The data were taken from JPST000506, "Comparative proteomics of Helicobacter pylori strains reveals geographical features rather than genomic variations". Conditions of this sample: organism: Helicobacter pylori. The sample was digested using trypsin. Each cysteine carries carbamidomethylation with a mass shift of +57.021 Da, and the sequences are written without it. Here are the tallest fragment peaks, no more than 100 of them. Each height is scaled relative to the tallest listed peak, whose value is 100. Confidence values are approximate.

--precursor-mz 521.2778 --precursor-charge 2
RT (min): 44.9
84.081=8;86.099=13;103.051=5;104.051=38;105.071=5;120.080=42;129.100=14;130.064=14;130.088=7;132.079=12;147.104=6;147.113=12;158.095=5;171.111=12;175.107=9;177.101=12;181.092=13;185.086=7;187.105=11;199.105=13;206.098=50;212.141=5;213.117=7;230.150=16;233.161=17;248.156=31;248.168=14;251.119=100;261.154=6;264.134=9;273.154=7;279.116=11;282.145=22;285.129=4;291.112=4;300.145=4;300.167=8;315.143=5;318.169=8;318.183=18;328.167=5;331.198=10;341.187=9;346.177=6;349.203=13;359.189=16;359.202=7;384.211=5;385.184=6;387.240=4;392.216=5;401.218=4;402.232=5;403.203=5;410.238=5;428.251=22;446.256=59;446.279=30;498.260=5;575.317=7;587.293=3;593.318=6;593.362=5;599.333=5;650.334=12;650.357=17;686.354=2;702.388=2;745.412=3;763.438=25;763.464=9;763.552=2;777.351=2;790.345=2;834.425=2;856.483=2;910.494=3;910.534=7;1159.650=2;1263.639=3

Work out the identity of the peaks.
ion	m/z
y(1) +K	147.113
y(5)	593.318
y(6) +G	650.357
y(7) +L	763.438
y(8) +F	910.494
b(2) +MF	279.116
y(1)-NH3	130.088
y(5)-H2O	575.317
y(7)-H2O	745.412
a(2)	251.119
internal-FLG	318.183
imm K-NH3	84.081
imm L/I	86.099
imm M	104.051
imm F	120.080

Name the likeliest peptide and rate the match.
MFLGLEGFK [probable]

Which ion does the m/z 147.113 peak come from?
At m/z 147.113 the ion is y(1), which denotes the last residue (K), charge 1+.

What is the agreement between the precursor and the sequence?
The calculated m/z comes out at 521.2755, for an error of +4.4 ppm.

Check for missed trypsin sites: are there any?
No.